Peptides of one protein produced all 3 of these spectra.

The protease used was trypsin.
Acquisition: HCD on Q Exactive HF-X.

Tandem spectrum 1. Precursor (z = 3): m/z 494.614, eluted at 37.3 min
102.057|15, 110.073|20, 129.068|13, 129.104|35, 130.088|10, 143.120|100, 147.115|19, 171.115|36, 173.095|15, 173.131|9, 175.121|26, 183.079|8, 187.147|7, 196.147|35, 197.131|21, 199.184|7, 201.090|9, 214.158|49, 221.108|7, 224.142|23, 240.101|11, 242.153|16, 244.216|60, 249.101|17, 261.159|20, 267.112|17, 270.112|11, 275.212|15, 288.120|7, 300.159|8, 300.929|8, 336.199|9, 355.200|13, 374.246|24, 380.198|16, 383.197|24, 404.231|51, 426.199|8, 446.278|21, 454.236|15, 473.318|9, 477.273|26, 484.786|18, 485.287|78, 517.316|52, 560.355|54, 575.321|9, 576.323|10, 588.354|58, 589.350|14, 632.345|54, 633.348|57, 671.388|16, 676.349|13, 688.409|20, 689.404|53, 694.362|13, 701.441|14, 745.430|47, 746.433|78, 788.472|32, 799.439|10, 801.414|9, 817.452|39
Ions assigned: 175.121: y1, 560.355: y5, 689.404: y6, 788.472: y7, 267.112: b2, 380.198: b3, 694.362: b6, 671.388: y6-H2O, 336.199: y6-H2O²⁺, 249.101: b2-H2O, 676.349: b6-H2O, 102.057: a1, 110.073: imm H
Best hit: EHIINSVEGSLKR
Confidence in the match: 0.99
Probable second peptide in the scan: QLLGETAVR [z=2] - 242.153: b2, 446.278: y4, 575.321: y5, 632.345: y6, 745.430: y7

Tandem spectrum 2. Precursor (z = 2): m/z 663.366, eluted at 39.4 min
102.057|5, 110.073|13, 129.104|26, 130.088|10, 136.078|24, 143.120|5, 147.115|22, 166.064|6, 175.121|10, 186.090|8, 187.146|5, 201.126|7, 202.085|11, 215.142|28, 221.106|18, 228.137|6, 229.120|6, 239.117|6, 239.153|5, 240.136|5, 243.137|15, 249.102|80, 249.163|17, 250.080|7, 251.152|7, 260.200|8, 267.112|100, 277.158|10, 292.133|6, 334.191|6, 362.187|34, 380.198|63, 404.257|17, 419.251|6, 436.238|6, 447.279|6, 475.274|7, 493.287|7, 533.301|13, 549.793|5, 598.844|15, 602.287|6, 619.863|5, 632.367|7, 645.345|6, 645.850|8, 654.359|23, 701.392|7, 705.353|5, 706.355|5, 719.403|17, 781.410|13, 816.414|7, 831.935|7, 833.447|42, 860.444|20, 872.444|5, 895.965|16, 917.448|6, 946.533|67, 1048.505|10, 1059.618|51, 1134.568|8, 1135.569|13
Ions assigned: 147.115: y1, 260.200: y2, 404.257: y4, 533.301: y5, 632.367: y6, 719.403: y7, 833.447: y8, 946.533: y9, 1059.618: y10, 598.844: y11²⁺, 267.112: b2, 380.198: b3, 493.287: b4, 129.104: y1-H2O, 130.088: y1-NH3, 701.392: y7-H2O, 816.414: y8-NH3, 249.102: b2-H2O, 362.187: b3-H2O, 475.274: b4-H2O, 102.057: a1, 239.117: a2, 654.359: precursor-H2O²⁺, 201.126: int SL, 202.085: int NS, 228.137: int IN, 229.120: int VE, 251.152: int HI, 110.073: imm H
Best hit: EHIINSVEGSLK
Confidence in the match: 0.99

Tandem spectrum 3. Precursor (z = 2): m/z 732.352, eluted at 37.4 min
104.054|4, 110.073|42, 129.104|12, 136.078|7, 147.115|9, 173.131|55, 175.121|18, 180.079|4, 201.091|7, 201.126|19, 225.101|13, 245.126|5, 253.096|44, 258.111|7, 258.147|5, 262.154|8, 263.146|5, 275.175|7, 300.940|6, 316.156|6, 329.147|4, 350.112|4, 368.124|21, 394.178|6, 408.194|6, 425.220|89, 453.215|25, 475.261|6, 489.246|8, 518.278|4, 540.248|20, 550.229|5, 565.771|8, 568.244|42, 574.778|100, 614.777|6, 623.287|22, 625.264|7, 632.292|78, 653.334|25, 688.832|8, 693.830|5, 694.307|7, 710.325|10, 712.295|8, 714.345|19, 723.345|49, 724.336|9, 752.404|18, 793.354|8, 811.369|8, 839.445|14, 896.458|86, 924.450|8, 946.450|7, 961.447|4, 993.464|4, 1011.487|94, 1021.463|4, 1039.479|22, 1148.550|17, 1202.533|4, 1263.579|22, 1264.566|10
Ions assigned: 175.121: y1, 262.154: y2, 425.220: y3, 540.248: y4, 653.334: y5, 752.404: y6, 839.445: y7, 896.458: y8, 1011.487: y9, 1148.550: y10, 574.778: y10²⁺, 1263.579: y11, 632.292: y11²⁺, 688.832: y12²⁺, 201.126: b2, 316.156: b3, 453.215: b4, 568.244: b5, 625.264: b6, 712.295: b7, 811.369: b8, 924.450: b9, 1039.479: b10, 245.126: y2-NH3, 408.194: y3-NH3, 565.771: y10-H2O²⁺, 623.287: y11-H2O²⁺, 550.229: b5-H2O, 793.354: b8-H2O, 1021.463: b10-H2O, 173.131: a2, 723.345: precursor-H2O²⁺, 225.101: int DH-CO, 253.096: int DH, 368.124: int DHD, 110.073: imm H, 136.078: imm Y
Best hit: SIDHDGSVLDYSR
Confidence in the match: 0.99

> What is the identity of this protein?
Aldo/keto reductase (RAK27_00515, A0AAW9JP74, Carnobacterium maltaromaticum).

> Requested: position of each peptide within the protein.
EHIINSVEGSLK (93-104), EHIINSVEGSLKR (93-105), SIDHDGSVLDYSR (193-205).

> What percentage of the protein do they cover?
26 of the 305 residues, or 9%.